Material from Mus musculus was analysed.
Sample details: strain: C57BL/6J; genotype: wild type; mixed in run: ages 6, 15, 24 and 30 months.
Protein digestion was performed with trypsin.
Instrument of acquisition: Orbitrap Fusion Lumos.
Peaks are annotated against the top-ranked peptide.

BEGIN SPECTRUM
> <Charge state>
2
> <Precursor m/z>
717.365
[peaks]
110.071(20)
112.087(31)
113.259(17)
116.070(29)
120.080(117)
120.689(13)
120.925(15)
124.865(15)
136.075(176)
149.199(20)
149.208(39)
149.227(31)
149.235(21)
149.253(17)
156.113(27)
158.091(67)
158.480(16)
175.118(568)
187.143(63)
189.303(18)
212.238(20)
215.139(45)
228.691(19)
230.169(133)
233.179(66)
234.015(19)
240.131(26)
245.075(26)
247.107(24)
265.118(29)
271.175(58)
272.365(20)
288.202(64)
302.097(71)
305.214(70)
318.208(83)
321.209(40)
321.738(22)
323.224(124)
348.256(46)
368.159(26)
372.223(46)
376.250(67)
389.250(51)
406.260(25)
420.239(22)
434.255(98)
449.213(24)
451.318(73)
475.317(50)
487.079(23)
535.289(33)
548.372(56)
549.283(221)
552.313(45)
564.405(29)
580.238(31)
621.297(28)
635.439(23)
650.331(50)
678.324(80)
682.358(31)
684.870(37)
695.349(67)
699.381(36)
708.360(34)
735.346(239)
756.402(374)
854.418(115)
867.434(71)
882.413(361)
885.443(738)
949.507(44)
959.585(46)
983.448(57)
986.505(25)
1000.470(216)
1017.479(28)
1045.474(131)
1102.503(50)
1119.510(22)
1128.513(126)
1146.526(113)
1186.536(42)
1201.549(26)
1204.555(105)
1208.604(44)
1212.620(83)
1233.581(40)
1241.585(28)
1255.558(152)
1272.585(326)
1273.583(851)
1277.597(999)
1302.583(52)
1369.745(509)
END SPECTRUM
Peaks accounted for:
y1 +R 175.118
y2 +I 288.202
y3 +T 389.250
y4 +Y 552.313
y5 +F 699.381
y6 +G 756.402
y7 +E 885.443
y8 +D 1000.470
b1 +[TMTpro]-E 434.255
b2 +D 549.283
b3 +E 678.324
b4 +G 735.346
b5 +F 882.413
b6 +Y 1045.474
b7 +T 1146.526
y1-NH3 158.091
y2-NH3 271.175
y3-NH3 372.223
y4-NH3 535.289
y5-NH3 682.358
y7-H2O 867.434
y8-NH3 983.448
b7-H2O 1128.513
a1 406.260
a3 650.331
a5 854.418
a6 1017.479
precursor-H2O^2 708.360
TI-CO internal 187.143
TI internal 215.139
DE internal 245.075
YT-H2O internal 247.107
YT internal 265.118
DEG internal 302.097
GFY internal 368.159
imm R-NH3 112.087
imm F 120.080
imm Y 136.075
cleaved tag 305.214
Best match: [TMTpro]-EDEGFYTIR - 0.99
Backbone bonds with an ion: 8 of 8
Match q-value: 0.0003
From protein: Myomesin-3 (Myom3, A2ABU4)
Protein's organism: Mus musculus
Measured neutral mass: 1432.715 Da